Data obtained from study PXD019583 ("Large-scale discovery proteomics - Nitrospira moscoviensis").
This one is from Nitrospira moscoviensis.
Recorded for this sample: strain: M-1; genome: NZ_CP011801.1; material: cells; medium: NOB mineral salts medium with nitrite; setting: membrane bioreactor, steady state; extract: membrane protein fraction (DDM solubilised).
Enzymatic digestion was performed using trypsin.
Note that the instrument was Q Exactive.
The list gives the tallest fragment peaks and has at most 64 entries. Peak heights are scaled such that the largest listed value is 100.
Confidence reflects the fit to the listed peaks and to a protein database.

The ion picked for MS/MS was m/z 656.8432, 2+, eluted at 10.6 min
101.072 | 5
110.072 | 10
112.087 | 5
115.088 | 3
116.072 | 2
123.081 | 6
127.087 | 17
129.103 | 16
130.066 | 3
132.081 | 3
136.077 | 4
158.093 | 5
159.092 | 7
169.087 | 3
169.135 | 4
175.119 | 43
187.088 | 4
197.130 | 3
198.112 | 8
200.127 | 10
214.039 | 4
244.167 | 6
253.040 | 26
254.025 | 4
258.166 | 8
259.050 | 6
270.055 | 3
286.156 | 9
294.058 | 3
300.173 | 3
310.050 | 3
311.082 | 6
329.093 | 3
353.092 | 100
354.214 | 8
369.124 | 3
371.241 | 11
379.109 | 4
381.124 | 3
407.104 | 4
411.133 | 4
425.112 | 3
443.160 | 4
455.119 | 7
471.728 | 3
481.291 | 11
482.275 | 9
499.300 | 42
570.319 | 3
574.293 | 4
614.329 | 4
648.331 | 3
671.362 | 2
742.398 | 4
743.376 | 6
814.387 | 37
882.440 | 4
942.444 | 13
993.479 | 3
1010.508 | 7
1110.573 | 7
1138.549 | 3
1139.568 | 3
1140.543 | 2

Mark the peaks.
175.119,y1+ +R
371.241,y3+ +PV
499.300,y4+ +Q
614.329,y5+ +D
743.376,y6+ +E
286.156,b2+ +VW
570.319,b4+ +QR
814.387,b6+ +ED
942.444,b7+ +Q
471.728,b7++
158.093,y1-NH3+
354.214,y3-NH3+
481.291,y4-H2O+
482.275,y4-NH3+
882.440,y7-NH3+
1010.508,y8-NH3+
648.331,precursor-NH3++
101.072,Imm-Q
112.087,Imm-R-NH3
159.092,Imm-W

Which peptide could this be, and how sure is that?
VWQREDQPVR (very strong, 99%)

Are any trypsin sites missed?
1, located after R4.

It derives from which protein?
Putative Outer membrane lipoprotein Slp (NITMOv2_0556, A0A0K2G8S3), residues 144 to 153.

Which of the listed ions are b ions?
b2, b4, b6 and b7.